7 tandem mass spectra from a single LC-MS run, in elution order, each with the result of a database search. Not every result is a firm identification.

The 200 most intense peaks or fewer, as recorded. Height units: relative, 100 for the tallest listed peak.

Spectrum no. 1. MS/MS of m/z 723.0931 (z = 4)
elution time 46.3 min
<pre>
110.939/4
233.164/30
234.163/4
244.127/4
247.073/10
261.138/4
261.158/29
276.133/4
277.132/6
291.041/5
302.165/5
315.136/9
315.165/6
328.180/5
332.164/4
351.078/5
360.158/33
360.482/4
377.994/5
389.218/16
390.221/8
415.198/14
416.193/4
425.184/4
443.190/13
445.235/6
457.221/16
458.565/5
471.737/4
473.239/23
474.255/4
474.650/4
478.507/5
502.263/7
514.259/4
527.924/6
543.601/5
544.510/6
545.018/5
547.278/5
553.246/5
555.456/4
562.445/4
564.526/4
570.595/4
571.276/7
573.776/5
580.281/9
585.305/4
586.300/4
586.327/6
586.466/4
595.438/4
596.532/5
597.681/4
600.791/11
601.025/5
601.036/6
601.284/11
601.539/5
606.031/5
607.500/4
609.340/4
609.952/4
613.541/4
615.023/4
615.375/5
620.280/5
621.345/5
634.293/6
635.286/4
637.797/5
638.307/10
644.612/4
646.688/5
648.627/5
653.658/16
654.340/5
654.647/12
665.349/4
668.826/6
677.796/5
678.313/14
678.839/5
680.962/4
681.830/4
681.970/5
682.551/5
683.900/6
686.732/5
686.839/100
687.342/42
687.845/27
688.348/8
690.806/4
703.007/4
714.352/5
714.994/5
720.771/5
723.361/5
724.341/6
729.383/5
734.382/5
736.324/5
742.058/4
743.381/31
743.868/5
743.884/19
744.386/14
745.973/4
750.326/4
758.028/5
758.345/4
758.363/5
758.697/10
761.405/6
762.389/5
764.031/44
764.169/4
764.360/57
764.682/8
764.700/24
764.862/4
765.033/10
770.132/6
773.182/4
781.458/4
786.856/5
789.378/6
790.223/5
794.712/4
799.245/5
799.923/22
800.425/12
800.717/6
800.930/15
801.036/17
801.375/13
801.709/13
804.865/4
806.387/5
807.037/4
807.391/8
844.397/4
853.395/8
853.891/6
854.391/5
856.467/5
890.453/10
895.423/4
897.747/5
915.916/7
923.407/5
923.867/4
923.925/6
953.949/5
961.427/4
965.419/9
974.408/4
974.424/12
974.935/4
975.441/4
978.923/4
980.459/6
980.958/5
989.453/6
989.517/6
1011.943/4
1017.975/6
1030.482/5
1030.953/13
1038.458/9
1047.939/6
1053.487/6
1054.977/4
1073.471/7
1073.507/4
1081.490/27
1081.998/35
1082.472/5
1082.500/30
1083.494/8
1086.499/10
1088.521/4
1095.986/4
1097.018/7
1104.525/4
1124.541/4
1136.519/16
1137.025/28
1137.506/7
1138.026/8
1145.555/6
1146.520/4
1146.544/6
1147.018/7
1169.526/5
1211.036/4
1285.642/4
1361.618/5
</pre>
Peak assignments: none
Best candidate: not identified
Measured neutral mass: 2888.343 Da

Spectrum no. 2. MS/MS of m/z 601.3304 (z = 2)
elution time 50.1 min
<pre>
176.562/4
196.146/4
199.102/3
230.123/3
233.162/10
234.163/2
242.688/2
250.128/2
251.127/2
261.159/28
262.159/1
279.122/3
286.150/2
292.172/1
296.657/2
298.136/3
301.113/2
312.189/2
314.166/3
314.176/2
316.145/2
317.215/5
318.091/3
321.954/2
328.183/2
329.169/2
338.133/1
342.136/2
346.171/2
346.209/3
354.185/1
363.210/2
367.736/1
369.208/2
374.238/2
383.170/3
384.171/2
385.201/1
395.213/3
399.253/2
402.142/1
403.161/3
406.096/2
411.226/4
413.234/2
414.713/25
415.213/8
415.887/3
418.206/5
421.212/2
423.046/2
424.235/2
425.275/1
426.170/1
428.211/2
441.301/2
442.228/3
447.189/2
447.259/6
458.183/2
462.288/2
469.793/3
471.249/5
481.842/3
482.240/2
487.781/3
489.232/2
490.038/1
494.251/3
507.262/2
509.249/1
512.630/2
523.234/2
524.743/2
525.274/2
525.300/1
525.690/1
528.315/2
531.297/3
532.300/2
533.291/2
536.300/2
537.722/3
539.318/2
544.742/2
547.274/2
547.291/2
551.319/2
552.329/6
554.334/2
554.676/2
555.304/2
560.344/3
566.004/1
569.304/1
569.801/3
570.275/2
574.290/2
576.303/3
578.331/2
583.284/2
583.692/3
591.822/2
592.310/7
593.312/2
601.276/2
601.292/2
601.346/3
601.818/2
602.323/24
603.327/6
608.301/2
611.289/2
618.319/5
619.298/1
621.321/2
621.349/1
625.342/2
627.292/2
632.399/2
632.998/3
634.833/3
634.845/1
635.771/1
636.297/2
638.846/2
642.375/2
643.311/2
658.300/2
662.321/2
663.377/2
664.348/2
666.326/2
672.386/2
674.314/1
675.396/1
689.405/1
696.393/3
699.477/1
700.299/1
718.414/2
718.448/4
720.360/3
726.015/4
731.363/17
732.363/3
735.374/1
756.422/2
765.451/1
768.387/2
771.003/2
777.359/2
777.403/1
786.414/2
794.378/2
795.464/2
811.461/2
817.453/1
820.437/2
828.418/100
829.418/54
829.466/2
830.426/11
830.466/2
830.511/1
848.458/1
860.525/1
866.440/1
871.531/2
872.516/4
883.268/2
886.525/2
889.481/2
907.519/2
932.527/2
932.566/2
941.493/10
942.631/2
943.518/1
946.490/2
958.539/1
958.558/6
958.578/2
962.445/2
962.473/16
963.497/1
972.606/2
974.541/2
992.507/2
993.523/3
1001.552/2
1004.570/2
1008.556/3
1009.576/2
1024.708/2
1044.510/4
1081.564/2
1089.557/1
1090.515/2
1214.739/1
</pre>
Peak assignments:
mz,ion
418.206,y3
531.297,y4
731.363,y6
828.418,y7
414.713,y7(2+)
941.493,y8
471.249,y8(2+)
261.159,b2
374.238,b3
233.162,a2
298.136,int PEA
411.226,int IPEA
428.211,int AIQD
442.228,int EAIQ
234.163,a2 isotope
415.213,y7(2+) isotope
532.300,y4 isotope
732.363,y6 isotope
829.418,y7 isotope
830.426,y7 2nd isotope
Best candidate: LFIPEAIQDR
Probability correct: 0.98
Chemical formula: C55H88N14O16 | Calculated monoisotopic mass: 1200.6503 Da | Matched intensity: 41% | Source protein: FIGNL1-interacting regulator of recombination and mitosis (FIRRM, Q9NSG2) | Measured neutral mass: 1200.646 Da

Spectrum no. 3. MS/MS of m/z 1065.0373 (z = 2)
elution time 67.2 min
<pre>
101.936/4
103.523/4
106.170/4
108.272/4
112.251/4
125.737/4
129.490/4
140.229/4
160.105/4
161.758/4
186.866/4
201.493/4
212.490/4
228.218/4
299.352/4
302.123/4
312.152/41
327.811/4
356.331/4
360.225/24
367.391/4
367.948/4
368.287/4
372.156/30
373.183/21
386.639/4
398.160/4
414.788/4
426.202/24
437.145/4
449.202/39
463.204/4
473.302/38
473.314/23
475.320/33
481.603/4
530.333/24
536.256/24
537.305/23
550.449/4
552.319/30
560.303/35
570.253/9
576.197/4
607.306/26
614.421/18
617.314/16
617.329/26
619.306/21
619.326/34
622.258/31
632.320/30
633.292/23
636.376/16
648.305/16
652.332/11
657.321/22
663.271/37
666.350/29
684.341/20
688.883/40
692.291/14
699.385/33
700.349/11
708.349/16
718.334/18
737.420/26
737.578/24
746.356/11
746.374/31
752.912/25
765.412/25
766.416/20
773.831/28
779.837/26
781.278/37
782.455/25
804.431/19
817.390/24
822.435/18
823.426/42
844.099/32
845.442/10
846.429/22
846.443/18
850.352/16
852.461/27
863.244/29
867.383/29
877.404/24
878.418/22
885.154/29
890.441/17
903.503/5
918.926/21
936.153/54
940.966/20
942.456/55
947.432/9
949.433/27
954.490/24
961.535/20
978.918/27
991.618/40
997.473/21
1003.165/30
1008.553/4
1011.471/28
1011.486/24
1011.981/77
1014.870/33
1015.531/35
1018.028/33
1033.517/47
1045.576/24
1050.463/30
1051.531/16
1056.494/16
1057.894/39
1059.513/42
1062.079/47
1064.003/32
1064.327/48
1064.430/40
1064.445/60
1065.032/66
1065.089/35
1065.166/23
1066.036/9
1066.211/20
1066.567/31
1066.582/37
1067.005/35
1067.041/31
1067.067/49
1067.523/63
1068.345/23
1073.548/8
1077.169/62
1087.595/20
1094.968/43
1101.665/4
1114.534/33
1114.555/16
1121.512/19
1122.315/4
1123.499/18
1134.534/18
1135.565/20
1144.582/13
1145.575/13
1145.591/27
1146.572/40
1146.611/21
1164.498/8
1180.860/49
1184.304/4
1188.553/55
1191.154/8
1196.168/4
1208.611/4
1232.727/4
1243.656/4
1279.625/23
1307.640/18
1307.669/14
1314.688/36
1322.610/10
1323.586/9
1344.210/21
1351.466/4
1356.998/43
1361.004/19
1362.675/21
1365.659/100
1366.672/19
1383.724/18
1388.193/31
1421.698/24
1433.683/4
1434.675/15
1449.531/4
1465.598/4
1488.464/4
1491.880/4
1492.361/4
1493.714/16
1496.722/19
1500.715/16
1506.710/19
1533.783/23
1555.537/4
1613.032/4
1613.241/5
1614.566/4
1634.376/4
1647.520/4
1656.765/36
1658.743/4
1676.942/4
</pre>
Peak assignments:
mz,ion
560.303,y5
617.329,y6
746.374,y7
845.442,y8
1015.531,y10
1144.582,y11
1307.640,y12
1493.714,y14
1656.765,y15
360.225,b3
473.314,b4
636.376,b5
765.412,b6
822.435,b7
1114.534,b9
1383.724,b12
804.431,b7-H2O
737.420,a6
1065.032,prec(2+)
766.416,b6 isotope
Best candidate: VFLIYEGYEGLVEGGENIK
Probability correct: 0.90
Chemical formula: C99H149N21O31 | Calculated monoisotopic mass: 2128.0728 Da | Matched intensity: 12% | Source protein: ATP-dependent 6-phosphofructokinase, liver type (PFKL, P17858) | Measured neutral mass: 2128.060 Da

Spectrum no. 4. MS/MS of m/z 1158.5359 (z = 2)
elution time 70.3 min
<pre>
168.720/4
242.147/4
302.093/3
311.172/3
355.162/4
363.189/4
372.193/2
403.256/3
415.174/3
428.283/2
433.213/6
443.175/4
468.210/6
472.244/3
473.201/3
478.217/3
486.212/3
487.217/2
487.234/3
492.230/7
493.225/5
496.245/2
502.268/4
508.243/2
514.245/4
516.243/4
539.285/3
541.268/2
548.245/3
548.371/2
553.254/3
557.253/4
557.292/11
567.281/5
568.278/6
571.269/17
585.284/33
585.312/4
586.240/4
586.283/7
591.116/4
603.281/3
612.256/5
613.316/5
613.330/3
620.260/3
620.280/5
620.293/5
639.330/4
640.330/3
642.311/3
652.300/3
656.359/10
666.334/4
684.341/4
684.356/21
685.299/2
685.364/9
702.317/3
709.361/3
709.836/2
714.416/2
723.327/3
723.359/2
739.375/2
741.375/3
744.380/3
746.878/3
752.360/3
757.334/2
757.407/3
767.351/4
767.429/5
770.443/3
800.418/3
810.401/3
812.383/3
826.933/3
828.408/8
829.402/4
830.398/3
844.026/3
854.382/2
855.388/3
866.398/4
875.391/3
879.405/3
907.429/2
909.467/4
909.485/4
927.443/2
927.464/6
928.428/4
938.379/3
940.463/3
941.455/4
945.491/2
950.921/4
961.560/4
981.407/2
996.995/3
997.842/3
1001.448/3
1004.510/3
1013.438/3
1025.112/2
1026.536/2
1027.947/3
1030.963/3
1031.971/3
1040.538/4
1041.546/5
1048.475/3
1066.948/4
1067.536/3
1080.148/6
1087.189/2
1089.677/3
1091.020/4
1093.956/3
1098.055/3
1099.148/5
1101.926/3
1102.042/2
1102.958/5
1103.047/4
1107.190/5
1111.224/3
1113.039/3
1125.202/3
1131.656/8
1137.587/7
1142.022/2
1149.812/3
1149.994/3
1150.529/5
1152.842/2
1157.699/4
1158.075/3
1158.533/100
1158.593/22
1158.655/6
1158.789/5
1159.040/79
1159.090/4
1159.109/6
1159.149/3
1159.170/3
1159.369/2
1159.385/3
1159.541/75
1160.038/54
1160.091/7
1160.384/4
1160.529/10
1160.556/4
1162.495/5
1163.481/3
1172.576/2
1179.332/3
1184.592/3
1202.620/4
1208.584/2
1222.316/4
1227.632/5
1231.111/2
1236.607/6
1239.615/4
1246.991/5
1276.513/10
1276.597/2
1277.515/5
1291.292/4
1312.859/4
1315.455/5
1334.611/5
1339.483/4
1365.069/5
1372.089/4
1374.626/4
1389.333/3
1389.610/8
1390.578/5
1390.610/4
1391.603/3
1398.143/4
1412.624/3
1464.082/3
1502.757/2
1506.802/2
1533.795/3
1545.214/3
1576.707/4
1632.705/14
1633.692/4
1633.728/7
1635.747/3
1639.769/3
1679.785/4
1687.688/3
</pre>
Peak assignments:
mz,ion
363.189,y3
492.230,y4
620.293,y5
767.351,y6
854.382,y7
1001.448,y8
1276.513,y10
1389.610,y11
1632.705,y14
866.398,y15(2+)
1030.963,y18(2+)
486.212,b5
585.284,b6
684.356,b7
741.375,b8
828.408,b9
927.464,b10
907.429,y16-NH3(2+)
468.210,b5-H2O
567.281,b6-H2O
666.334,b7-H2O
723.359,b8-H2O
810.401,b9-H2O
909.467,b10-H2O
1137.587,b12-H2O
557.292,a6
656.359,a7
800.418,a9
1158.533,prec(2+)
586.283,b6 isotope
685.364,b7 isotope
855.388,y7 isotope
1277.515,y10 isotope
1390.610,y11 isotope
1391.603,y11 2nd isotope
Best candidate: ALADDVVGSVLDC[Carbamidomethyl]FSFQETDK
Probability correct: 0.99
Chemical formula: C100H154N24O37S | Calculated monoisotopic mass: 2315.0627 Da | Matched intensity: 29% | Source protein: Tubulin-specific chaperone D (TBCD, Q9BTW9) | Measured neutral mass: 2315.057 Da

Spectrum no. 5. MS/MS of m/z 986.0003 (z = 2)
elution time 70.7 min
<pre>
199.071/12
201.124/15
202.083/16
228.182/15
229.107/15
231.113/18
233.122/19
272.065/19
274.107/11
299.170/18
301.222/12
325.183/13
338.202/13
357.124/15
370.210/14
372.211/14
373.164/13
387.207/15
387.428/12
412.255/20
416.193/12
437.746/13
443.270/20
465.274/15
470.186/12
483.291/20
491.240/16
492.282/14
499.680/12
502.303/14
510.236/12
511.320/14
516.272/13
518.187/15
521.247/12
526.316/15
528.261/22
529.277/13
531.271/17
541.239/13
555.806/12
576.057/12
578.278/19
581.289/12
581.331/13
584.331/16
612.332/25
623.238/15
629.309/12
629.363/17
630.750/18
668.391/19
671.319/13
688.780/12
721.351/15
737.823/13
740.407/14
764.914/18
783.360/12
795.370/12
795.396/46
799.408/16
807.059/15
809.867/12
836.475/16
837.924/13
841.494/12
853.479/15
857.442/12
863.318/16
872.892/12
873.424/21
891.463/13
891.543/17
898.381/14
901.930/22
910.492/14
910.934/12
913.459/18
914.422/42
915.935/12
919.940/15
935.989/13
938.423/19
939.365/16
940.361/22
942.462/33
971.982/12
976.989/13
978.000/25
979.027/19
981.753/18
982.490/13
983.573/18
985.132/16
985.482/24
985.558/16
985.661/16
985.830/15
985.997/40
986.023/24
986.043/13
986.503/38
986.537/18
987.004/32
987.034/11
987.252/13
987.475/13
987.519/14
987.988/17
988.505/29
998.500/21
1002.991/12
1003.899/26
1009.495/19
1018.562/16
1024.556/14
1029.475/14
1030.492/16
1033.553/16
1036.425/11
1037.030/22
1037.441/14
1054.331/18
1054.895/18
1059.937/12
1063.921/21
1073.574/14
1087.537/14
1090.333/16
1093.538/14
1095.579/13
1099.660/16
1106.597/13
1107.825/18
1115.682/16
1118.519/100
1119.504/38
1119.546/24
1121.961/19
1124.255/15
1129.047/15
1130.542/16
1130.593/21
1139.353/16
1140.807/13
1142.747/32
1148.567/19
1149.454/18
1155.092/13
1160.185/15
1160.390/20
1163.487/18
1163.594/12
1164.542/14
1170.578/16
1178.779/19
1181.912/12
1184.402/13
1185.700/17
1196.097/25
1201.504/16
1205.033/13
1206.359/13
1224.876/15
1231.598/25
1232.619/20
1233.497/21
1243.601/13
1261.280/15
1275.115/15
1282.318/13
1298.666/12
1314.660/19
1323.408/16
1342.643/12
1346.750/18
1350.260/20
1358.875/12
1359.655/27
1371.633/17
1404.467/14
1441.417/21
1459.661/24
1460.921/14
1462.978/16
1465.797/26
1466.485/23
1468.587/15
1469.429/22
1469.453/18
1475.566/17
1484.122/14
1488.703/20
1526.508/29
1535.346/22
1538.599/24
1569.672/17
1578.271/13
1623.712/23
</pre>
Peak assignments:
mz,ion
799.408,y7
914.422,y8
1118.519,y10
1231.598,y11
1359.655,y12
1488.703,y13
299.170,b3
412.255,b4
483.291,b5
612.332,b6
853.479,b8
910.492,b9
201.124,y2-NH3
1342.643,y12-NH3
671.319,y12-H2O(2+)
465.274,b5-H2O
976.989,prec-H2O(2+)
985.997,prec(2+)
986.503,prec(2+) isotope
987.004,prec(2+) 2nd isotope
Best candidate: GQLLAEQLGFDFFEASAK
Probability correct: 0.90
Chemical formula: C91H135N21O28 | Calculated monoisotopic mass: 1969.9785 Da | Matched intensity: 15% | Source protein: Ras-related protein Rab-3B (RAB3B, P20337) | Measured neutral mass: 1969.986 Da

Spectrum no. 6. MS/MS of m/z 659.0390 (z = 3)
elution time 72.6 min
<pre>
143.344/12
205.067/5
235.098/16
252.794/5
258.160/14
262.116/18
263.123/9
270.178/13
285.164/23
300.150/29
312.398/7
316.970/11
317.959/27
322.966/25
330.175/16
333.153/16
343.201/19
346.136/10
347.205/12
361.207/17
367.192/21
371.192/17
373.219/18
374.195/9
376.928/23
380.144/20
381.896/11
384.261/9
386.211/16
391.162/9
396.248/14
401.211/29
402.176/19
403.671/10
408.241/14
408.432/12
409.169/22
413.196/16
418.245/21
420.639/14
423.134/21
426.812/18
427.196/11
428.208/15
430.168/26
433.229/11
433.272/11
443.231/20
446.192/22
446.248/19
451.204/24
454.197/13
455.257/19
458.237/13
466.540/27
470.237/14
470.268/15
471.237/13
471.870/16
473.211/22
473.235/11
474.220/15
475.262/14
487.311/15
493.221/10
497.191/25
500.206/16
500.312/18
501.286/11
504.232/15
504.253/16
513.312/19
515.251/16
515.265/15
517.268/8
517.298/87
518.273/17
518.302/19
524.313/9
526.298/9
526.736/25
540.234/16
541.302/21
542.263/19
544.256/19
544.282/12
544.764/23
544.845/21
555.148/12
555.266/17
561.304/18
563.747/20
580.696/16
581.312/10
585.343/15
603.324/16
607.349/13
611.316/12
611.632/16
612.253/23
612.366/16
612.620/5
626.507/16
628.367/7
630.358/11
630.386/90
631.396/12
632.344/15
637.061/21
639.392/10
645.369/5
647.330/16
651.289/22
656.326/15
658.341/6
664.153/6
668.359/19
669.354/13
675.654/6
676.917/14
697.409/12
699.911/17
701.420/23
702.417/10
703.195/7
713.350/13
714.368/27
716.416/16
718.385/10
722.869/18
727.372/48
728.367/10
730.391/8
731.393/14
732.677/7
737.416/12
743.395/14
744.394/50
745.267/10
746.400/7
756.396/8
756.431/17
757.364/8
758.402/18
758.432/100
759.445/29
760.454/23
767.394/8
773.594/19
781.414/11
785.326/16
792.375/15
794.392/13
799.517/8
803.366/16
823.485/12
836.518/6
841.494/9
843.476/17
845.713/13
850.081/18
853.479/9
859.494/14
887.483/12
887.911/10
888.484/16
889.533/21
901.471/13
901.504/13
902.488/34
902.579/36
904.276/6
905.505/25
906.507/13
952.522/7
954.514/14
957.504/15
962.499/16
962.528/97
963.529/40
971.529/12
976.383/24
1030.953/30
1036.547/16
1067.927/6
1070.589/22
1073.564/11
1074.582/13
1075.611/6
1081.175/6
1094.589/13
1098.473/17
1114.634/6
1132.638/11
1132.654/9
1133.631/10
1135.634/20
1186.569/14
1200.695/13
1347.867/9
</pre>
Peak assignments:
mz,ion
517.298,y5
630.386,y6
701.420,y7
758.432,y8
905.505,y9
962.528,y10
1075.611,y11
1132.638,y12
446.248,b4
744.394,b8
843.476,b9
1070.589,b12
612.366,y6-H2O
887.483,y9-H2O
888.484,y9-NH3
1114.634,y12-H2O
607.349,y13-H2O(2+)
699.911,y15-NH3(2+)
756.431,y17-H2O(2+)
542.263,b6-H2O
727.372,b8-NH3
418.245,a4
333.153,int ANF
371.192,int AEVA
518.302,y5 isotope
702.417,y7 isotope
906.507,y9 isotope
963.529,y10 isotope
Best candidate: LANFGGLAVGLGFGALAEVAK
Probability correct: 0.90
Chemical formula: C92H147N23O25 | Calculated monoisotopic mass: 1974.0938 Da | Matched intensity: 25% | Source protein: Atypical kinase COQ8A, mitochondrial (COQ8A, Q8NI60) | Measured neutral mass: 1974.095 Da

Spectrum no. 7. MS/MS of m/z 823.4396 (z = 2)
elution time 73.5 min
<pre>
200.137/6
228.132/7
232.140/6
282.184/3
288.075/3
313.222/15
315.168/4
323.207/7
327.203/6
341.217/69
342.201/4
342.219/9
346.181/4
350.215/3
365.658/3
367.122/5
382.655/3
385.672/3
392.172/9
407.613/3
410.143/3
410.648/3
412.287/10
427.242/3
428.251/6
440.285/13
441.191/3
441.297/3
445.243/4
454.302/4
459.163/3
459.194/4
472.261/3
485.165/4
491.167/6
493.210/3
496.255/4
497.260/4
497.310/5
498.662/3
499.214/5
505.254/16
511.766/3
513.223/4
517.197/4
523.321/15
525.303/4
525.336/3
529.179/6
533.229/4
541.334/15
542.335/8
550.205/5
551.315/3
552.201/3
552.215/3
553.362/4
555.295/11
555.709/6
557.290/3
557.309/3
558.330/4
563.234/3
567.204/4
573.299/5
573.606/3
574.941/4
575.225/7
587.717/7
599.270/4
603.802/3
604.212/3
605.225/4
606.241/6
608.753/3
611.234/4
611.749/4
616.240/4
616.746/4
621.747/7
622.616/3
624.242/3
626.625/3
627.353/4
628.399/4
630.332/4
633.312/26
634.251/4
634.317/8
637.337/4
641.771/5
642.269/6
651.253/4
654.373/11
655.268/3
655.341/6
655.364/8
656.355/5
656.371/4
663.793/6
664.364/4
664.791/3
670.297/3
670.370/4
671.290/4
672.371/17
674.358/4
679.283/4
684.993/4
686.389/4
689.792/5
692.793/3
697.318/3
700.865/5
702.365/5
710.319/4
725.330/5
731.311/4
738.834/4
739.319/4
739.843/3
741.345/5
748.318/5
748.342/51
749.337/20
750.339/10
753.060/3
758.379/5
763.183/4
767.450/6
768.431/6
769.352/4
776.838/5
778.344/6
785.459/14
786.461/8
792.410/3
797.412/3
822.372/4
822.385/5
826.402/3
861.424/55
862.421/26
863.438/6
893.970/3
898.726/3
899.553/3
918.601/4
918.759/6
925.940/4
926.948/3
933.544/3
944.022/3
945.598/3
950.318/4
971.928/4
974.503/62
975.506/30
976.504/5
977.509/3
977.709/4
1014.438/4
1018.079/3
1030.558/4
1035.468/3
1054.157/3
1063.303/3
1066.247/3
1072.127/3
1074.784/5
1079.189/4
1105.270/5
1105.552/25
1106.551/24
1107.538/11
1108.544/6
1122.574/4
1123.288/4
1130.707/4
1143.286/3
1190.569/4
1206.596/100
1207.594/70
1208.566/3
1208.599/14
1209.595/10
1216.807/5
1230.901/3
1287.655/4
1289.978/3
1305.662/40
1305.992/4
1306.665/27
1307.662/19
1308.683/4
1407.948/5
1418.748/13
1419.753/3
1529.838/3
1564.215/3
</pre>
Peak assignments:
mz,ion
232.140,y2
392.172,y3
505.254,y4
633.312,y5
748.342,y6
861.424,y7
974.503,y8
1105.552,y9
1206.596,y10
603.802,y10(2+)
1305.662,y11
1418.748,y12
228.132,b2
341.217,b3
440.285,b4
541.334,b5
672.371,b6
785.459,b7
731.311,y6-NH3
1287.655,y11-H2O
700.865,y12-H2O(2+)
323.207,b3-H2O
523.321,b5-H2O
655.341,b6-NH3
767.450,b7-H2O
768.431,b7-NH3
200.137,a2
313.222,a3
342.201,int LID
346.181,int TML
342.219,b3 isotope
542.335,b5 isotope
634.317,y5 isotope
786.461,b7 isotope
862.421,y7 isotope
975.506,y8 isotope
976.504,y8 2nd isotope
977.509,y8 3rd isotope
1106.551,y9 isotope
1207.594,y10 isotope
1208.599,y10 2nd isotope
1209.595,y10 3rd isotope
1306.665,y11 isotope
1307.662,y11 2nd isotope
1419.753,y12 isotope
Best candidate: NLLVTMLIDQLC[Carbamidomethyl]GR
Probability correct: 0.99
Chemical formula: C70H124N20O21S2 | Calculated monoisotopic mass: 1644.8691 Da | Matched intensity: 57% | Source protein: Acetyl-CoA carboxylase 1 (ACACA, Q13085) | Measured neutral mass: 1644.865 Da

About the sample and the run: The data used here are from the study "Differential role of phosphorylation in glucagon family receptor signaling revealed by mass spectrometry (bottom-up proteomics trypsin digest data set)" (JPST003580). Species: Homo sapiens. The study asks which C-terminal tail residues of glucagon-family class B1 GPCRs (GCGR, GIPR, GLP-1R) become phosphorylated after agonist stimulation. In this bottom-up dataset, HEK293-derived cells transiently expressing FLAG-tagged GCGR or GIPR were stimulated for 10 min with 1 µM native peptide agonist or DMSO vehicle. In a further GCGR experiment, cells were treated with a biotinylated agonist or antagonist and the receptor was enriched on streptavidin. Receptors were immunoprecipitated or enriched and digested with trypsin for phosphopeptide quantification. The sample: strain: FreeStyle 293-F; material: cells; treatment: glucagon (1-29); dose: 1 µM; time: 10 min. enzyme=trypsin.